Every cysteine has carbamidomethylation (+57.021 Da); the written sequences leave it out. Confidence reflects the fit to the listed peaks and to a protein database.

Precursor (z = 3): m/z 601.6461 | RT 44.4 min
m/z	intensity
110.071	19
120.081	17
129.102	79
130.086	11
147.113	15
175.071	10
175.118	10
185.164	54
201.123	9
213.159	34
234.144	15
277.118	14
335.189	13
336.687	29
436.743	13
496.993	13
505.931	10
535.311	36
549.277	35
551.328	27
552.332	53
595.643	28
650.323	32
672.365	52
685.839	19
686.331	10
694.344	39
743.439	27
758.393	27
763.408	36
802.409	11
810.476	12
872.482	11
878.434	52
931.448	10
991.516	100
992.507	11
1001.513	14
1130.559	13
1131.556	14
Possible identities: {"SSIKWAEESLHSLTSK": 0.99}
Molecular formula: C79H127N21O27 | Monoisotopic mass: 1801.9210 Da | Mass error: -2.5 ppm | From protein: HAUS augmin-like complex subunit 3 (HAUS3, Q68CZ6) | Position in protein: 288-303 | Organism: Homo sapiens
What each peak is: y1-H2O (129.10), y6 (672.37), y12²⁺ (694.34), y5 (535.31), y6²⁺ (336.69), precursor-H2O³⁺ (595.64), y13²⁺ (758.39), immonium H (110.07), y12-NH3²⁺ (685.84), y2 (234.14), y1 (147.11), y9 (1001.51), b10 (1131.56), y8²⁺ (436.74), y10 (1130.56), y3 (335.19), y1-NH3 (130.09), b7 (802.41), y8 (872.48), y13³⁺ (505.93), b2 (175.07), b8 (931.45)

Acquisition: Species: Homo sapiens. Cleavage enzyme: trypsin. Fragmented by HCD.